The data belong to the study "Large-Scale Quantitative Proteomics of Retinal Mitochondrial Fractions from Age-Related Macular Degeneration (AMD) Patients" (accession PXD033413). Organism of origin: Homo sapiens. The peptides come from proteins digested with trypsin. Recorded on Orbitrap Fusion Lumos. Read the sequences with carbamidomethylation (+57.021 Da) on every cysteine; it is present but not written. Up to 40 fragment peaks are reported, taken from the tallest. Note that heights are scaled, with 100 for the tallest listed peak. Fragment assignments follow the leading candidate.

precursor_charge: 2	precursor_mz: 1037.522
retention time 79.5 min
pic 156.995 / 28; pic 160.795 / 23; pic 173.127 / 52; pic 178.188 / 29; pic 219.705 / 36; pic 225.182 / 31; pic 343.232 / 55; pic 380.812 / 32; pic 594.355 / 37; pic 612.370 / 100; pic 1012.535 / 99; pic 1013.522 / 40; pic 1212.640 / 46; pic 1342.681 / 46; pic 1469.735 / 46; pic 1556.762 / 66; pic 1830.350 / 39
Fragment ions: a2 (173.127); y3 (343.232); y6-H2O (594.355); y6 (612.370); y10 (1012.535); y12 (1212.640); y15 (1469.735); y16 (1556.762)
Assignment: SLMSVSGAETVN(+0.98)GEVPATPVK (favoured, 80%)